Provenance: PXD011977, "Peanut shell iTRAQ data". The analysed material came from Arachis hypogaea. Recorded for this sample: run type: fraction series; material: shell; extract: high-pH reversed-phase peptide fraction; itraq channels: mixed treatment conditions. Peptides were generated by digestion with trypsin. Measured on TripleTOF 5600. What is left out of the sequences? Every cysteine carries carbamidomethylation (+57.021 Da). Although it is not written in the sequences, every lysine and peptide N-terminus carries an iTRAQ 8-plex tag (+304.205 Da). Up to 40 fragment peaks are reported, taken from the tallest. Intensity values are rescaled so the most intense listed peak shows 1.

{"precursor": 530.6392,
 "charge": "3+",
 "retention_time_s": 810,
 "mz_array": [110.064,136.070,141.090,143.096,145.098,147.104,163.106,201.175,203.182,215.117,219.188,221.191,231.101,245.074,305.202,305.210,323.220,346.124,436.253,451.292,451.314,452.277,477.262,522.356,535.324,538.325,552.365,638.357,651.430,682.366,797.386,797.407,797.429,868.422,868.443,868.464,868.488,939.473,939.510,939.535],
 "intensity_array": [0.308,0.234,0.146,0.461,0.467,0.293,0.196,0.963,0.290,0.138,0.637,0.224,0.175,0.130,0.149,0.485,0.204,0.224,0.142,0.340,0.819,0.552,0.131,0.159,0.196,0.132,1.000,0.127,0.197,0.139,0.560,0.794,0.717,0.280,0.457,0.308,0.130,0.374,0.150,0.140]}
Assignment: FTEDAAVTK, 99%
Modified residues: only the fixed ones
Calculated monoisotopic mass: 1588.8922 Da
Precursor mass error: +2.2 ppm
Matched intensity: 39%
Backbone bonds with an ion: 7 of 8
Neutral mass: 1588.896 Da
Residues whose order the peaks leave open: T2-E3
Fragment matches:
m/z 305.210: tag ion
m/z 346.124: internal-TED
m/z 451.314: y1
m/z 452.277: b1
m/z 535.324: b2-18
m/z 552.365: y2
m/z 651.430: y3
m/z 682.366: b3
m/z 797.407: b4
m/z 868.443: b5
m/z 939.473: b6